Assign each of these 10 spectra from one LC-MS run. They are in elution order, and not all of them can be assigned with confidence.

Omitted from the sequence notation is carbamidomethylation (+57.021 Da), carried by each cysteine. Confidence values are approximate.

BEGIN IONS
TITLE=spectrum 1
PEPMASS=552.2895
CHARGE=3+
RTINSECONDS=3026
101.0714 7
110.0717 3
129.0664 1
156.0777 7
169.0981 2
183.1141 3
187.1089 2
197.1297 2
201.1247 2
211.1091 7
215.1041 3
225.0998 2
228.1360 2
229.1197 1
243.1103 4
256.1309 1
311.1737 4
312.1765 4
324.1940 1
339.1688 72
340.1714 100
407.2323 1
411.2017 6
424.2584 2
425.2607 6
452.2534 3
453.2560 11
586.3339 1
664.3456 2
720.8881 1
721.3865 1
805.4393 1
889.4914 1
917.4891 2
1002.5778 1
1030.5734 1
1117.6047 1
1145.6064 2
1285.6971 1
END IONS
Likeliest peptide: VDLSFRPTQSLPASH, 90%
Error: -0.5 ppm
Species: Zalophus californianus
Explained peaks: 156.0777 [y1], 243.1103 [y2], 411.2017 [y4], 664.3456 [y12++], 720.8881 [y13++], 215.1041 [b2], 225.0998 [y2-H2O], 187.1089 [a2], 101.0714 [immonium Q], 110.0717 [immonium H], 721.3865 [y13++ isotope]

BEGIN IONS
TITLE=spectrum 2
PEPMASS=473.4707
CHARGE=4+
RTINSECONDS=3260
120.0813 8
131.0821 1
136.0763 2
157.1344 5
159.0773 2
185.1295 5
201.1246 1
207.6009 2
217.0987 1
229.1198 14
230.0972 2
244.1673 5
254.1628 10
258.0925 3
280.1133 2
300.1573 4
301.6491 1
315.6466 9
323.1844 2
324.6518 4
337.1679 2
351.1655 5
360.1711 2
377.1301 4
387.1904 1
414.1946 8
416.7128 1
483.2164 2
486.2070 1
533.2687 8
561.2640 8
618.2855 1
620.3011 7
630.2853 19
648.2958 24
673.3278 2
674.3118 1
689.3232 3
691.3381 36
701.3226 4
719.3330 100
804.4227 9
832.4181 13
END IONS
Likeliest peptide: RPCFSALDVDEAYVPK and an aluminium ion in place of three protons (+23.958 Da), position not fixed by the fragments, 90%
Species: Zalophus californianus
Explained peaks: 244.1673 [y2], 254.1628 [b2], 414.1946 [b3], 207.6009 [b3++], 561.2640 [b4], 648.2958 [b5], 324.6518 [b5++], 719.3330 [b6], 360.1711 [b6++], 832.4181 [b7], 416.7128 [b7++], 486.2070 [b8++], 630.2853 [b5-H2O], 315.6466 [b5-H2O++], 701.3226 [b6-H2O], 351.1655 [b6-H2O++], 533.2687 [a4], 620.3011 [a5], 691.3381 [a6], 804.4227 [a7], 131.0821 [SA-CO internal], 157.1344 [AL-CO internal], 159.0773 [SA internal], 185.1295 [AL internal], 230.0972 [PC-CO internal], 258.0925 [PC internal], 120.0813 [immonium F], 136.0763 [immonium Y]

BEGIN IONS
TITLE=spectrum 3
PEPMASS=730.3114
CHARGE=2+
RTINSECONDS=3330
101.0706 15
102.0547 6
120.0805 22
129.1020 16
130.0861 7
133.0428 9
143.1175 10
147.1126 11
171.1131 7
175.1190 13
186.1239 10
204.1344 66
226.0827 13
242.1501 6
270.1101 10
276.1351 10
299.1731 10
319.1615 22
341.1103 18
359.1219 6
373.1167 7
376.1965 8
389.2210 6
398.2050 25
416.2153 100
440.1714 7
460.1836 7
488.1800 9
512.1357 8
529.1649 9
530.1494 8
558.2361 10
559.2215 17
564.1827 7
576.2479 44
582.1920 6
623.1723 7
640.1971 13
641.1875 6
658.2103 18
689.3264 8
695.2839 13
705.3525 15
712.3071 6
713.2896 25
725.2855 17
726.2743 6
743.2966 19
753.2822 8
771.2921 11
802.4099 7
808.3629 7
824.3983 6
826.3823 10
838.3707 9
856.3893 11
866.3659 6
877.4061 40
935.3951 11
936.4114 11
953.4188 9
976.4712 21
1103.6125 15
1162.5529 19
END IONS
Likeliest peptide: ENDFQLLCPDGK with an aluminium ion in place of three protons (+23.958 Da); the site is not settled, 90%
Species: Zalophus californianus
Explained peaks: 147.1126 [y1], 204.1344 [y2], 319.1615 [y3], 416.2153 [y4], 576.2479 [y5], 689.3264 [y6], 802.4099 [y7], 530.1494 [b4], 658.2103 [b5], 771.2921 [b6], 129.1020 [y1-H2O], 130.0861 [y1-NH3], 186.1239 [y2-H2O], 398.2050 [y4-H2O], 558.2361 [y5-H2O], 559.2215 [y5-NH3], 226.0827 [b2-H2O], 512.1357 [b4-H2O], 640.1971 [b5-H2O], 641.1875 [b5-NH3], 753.2822 [b6-H2O], 866.3659 [b7-H2O], 102.0547 [a1], 743.2966 [a6], 242.1501 [QL internal], 270.1101 [PDG internal], 276.1351 [FQ internal], 373.1167 [CPD internal], 389.2210 [FQL internal], 529.1649 [ND[Cation:Al]FQ internal], 101.0706 [immonium Q], 120.0805 [immonium F], 133.0428 [immonium C(cam)]

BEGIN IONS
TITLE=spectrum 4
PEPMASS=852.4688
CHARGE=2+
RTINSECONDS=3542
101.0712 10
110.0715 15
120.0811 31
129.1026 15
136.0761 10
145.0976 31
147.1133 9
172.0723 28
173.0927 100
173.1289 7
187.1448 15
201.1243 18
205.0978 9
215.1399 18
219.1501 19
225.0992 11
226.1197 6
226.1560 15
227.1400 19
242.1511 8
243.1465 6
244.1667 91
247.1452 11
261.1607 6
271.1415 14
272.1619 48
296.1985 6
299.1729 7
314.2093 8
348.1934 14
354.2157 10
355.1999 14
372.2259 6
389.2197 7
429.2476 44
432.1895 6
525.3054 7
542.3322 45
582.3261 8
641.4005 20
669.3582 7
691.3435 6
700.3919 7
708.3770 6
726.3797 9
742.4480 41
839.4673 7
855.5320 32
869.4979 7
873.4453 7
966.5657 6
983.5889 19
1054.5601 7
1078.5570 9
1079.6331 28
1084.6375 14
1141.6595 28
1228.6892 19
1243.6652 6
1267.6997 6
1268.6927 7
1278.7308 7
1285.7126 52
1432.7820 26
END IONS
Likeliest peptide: HSSLAQPLPVLWAGAR via the M+1 peak, 35%
Explained peaks: 869.4979 [y8], 1079.6331 [y10], 1278.7308 [y12], 225.0992 [b2], 101.0712 [immonium Q], 110.0715 [immonium H]

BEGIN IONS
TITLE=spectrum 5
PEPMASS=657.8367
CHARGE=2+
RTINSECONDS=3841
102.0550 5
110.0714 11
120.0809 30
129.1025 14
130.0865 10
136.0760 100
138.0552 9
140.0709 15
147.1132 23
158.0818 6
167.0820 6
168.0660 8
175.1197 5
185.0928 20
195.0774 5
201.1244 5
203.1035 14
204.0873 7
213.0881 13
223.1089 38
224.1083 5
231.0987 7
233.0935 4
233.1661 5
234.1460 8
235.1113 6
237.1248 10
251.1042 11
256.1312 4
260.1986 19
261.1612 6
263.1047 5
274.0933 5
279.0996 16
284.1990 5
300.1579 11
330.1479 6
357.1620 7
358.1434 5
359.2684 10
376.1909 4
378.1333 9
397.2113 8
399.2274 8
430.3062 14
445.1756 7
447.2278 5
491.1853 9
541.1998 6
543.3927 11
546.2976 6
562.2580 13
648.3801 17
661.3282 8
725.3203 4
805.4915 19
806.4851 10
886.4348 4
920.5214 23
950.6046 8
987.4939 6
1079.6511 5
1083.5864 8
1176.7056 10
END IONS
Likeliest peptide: ETYDFDIAVIK via the M+1 peak, 99%
Species: Zalophus californianus
Explained peaks: 147.1132 [y1], 260.1986 [y2], 359.2684 [y3], 430.3062 [y4], 543.3927 [y5], 805.4915 [y7], 920.5214 [y8], 1083.5864 [y9], 231.0987 [b2], 129.1025 [y1-H2O], 130.0865 [y1-NH3], 213.0881 [b2-H2O], 491.1853 [b4-H2O], 102.0550 [a1], 203.1035 [a2], 235.1113 [DF-CO internal], 251.1042 [YD-CO internal], 263.1047 [DF internal], 279.0996 [YD internal], 284.1990 [IAV internal], 300.1579 [DIA internal], 376.1909 [FDI internal], 378.1333 [DFD internal], 399.2274 [DIAV internal], 447.2278 [FDIA internal], 541.1998 [YDFD internal], 120.0809 [immonium F], 136.0760 [immonium Y]

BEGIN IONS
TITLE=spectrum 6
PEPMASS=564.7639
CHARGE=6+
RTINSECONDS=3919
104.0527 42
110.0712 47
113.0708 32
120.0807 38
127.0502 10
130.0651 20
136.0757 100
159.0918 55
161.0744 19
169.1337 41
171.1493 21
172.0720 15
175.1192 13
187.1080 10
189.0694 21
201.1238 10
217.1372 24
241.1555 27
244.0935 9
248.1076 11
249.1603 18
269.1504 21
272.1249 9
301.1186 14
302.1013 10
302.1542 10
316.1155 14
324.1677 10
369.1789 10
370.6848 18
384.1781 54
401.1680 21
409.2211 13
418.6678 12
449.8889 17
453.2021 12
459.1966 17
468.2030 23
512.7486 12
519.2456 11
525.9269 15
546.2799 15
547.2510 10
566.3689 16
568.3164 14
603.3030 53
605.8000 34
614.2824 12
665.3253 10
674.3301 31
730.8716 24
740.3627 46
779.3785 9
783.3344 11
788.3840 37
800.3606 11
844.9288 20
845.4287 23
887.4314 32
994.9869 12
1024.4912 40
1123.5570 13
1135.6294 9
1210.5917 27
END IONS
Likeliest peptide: VGDEVNWYLMGMGNEIDLHSVHFHGHSFR, 99%
Error: -0.1 ppm
Species: Zalophus californianus
Explained peaks: 175.1192 [y1], 409.2211 [y3], 546.2799 [y4], 603.3030 [y5], 302.1542 [y5++], 740.3627 [y6], 370.6848 [y6++], 887.4314 [y7], 1024.4912 [y8], 512.7486 [y8++], 1123.5570 [y9], 1210.5917 [y10], 605.8000 [y10++], 674.3301 [y11++], 449.8889 [y11+++], 730.8716 [y12++], 788.3840 [y13++], 525.9269 [y13+++], 844.9288 [y14++], 994.9869 [y17++], 272.1249 [b3], 401.1680 [b4], 614.2824 [b6], 800.3606 [b7], 665.3253 [y11-H2O++], 779.3785 [y13-H2O++], 783.3344 [b7-NH3], 161.0744 [MG-CO internal], 172.0720 [GN internal], 187.1080 [SV internal], 189.0694 [MG internal], 244.0935 [NE internal], 302.1013 [GDE internal], 324.1677 [HSV internal], 104.0527 [immonium M], 110.0712 [immonium H], 120.0807 [immonium F], 136.0757 [immonium Y], 159.0918 [immonium W], 845.4287 [y14++ isotope]

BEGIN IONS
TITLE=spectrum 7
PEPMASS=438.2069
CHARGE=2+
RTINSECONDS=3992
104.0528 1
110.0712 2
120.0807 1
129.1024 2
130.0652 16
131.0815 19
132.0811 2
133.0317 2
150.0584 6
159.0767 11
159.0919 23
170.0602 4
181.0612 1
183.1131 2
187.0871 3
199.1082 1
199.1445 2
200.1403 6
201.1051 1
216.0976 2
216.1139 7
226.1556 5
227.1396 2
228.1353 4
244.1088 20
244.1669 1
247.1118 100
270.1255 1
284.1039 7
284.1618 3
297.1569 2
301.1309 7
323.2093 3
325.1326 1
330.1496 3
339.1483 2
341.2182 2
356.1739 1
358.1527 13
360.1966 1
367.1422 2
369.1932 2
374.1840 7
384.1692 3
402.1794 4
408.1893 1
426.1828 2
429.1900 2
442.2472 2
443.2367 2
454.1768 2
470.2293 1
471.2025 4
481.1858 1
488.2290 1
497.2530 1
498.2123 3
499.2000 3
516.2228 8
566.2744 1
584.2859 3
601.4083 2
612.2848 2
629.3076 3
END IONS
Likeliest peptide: SAGWNIPM, 99%
Error: -1.7 ppm
Explained peaks: 150.0584 [y1], 247.1118 [y2], 360.1966 [y3], 159.0767 [b2], 216.0976 [b3], 402.1794 [b4], 516.2228 [b5], 629.3076 [b6], 384.1692 [b4-H2O], 498.2123 [b5-H2O], 499.2000 [b5-NH3], 612.2848 [b6-NH3], 131.0815 [a2], 374.1840 [a4], 488.2290 [a5], 200.1403 [NI-CO internal], 216.1139 [GW-CO internal], 228.1353 [NI internal], 244.1088 [GW internal], 301.1309 [WN internal], 358.1527 [GWN internal], 429.1900 [AGWN internal], 104.0528 [immonium M], 159.0919 [immonium W]

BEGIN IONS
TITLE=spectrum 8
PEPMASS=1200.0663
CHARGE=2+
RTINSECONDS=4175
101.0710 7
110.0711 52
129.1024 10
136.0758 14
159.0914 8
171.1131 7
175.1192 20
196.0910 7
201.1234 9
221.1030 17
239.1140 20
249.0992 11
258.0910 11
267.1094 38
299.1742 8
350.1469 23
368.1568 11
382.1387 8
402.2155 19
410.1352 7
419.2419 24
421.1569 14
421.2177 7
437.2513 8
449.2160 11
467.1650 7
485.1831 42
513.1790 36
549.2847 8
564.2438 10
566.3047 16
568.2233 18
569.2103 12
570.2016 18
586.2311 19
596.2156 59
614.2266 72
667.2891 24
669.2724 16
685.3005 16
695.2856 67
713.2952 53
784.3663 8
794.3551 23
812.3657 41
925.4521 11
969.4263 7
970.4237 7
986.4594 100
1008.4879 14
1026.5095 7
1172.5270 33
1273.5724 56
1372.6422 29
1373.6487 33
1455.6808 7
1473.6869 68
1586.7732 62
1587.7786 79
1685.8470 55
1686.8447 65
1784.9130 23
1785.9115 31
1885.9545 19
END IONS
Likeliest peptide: MDEHTVVLTVTGEPCYFPFR via the M+1 peak, 99%
Species: Zalophus californianus
Explained peaks: 175.1192 [y1], 419.2419 [y3], 566.3047 [y4], 986.4594 [y7], 1172.5270 [y9], 1273.5724 [y10], 1372.6422 [y11], 1473.6869 [y12], 1586.7732 [y13], 1685.8470 [y14], 1784.9130 [y15], 1885.9545 [y16], 513.1790 [b4], 614.2266 [b5], 713.2952 [b6], 812.3657 [b7], 925.4521 [b8], 402.2155 [y3-NH3], 549.2847 [y4-NH3], 969.4263 [y7-NH3], 1455.6808 [y12-H2O], 596.2156 [b5-H2O], 695.2856 [b6-H2O], 794.3551 [b7-H2O], 1008.4879 [b9-H2O], 485.1831 [a4], 586.2311 [a5], 685.3005 [a6], 784.3663 [a7], 201.1234 [TV internal], 221.1030 [HT-H2O internal], 239.1140 [HT internal], 249.0992 [EH-H2O internal], 258.0910 [PC internal], 267.1094 [EH internal], 350.1469 [EHT-H2O internal], 368.1568 [EHT internal], 382.1387 [DEH internal], 421.1569 [PCY internal], 437.2513 [HTVV internal], 568.2233 [PCYF internal], 110.0711 [immonium H], 136.0758 [immonium Y], 970.4237 [y7-NH3 isotope], 1373.6487 [y11 isotope], 1587.7786 [y13 isotope], 1686.8447 [y14 isotope], 1785.9115 [y15 isotope]

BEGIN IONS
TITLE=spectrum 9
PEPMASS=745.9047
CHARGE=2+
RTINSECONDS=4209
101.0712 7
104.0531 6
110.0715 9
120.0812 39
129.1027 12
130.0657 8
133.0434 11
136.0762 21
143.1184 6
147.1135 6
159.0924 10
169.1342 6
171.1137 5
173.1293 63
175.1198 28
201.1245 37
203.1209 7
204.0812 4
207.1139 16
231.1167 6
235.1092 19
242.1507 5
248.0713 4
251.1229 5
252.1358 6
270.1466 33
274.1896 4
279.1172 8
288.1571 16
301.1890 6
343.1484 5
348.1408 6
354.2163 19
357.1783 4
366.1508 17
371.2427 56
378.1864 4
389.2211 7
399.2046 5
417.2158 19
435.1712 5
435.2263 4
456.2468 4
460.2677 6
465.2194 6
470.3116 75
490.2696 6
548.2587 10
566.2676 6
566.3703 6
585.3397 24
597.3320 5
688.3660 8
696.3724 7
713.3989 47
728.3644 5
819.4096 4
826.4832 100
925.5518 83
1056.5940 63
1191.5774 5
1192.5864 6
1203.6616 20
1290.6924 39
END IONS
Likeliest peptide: SLSFMVLQDVPVR, 99%
Error: -1.0 ppm
Species: Zalophus californianus
Explained peaks: 175.1198 [y1], 274.1896 [y2], 371.2427 [y3], 470.3116 [y4], 585.3397 [y5], 713.3989 [y6], 826.4832 [y7], 925.5518 [y8], 1056.5940 [y9], 1203.6616 [y10], 1290.6924 [y11], 201.1245 [b2], 288.1571 [b3], 435.2263 [b4], 566.2676 [b5], 354.2163 [y3-NH3], 696.3724 [y6-NH3], 270.1466 [b3-H2O], 417.2158 [b4-H2O], 548.2587 [b5-H2O], 173.1293 [a2], 203.1209 [MV-CO internal], 207.1139 [SF-CO internal], 231.1167 [MV internal], 235.1092 [SF internal], 242.1507 [LQ internal], 251.1229 [FM-CO internal], 279.1172 [FM internal], 348.1408 [SFM-H2O internal], 357.1783 [LQD internal], 366.1508 [SFM internal], 378.1864 [FMV internal], 456.2468 [VLQD internal], 465.2194 [SFMV internal], 101.0712 [immonium Q], 104.0531 [immonium M], 120.0812 [immonium F]

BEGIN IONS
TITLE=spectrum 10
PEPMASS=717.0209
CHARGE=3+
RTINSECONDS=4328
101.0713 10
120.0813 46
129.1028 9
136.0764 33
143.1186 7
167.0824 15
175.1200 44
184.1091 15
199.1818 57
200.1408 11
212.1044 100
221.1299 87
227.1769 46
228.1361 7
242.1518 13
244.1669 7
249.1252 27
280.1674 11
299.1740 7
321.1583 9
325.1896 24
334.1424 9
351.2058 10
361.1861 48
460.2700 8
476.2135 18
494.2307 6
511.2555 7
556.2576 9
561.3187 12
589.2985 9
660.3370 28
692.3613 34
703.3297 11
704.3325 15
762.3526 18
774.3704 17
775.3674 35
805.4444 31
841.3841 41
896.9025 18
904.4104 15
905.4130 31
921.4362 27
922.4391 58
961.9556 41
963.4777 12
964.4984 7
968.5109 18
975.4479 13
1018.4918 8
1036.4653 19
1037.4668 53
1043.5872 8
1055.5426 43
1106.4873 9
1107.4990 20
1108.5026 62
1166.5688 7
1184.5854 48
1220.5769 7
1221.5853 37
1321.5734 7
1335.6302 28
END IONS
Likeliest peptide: no confident match

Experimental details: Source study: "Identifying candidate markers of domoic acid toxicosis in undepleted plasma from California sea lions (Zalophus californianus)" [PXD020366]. The analysed material came from Zalophus californianus. Re-analysis of undepleted plasma from California sea lions with or without chronic domoic acid toxicosis, to find candidate protein markers of the disease. 31 plasma samples (14 with toxicosis, 17 without) were analysed in randomized order by label-free shotgun proteomics, with a pooled sample as technical replicate. Plasma diluted, reduced (DTT), alkylated (chloroacetamide), LysC/trypsin digested, C18 spin-column cleanup; nanoLC C18 65 min gradient on Orbitrap Fusion Lumos, positive mode, data-dependent HCD, high-resolution MS1 and MS2, label-free MS1 quantification. The sample: material: plasma, undepleted. Enzymatic digestion was performed using trypsin. For these measurements the instrument was Orbitrap Fusion Lumos.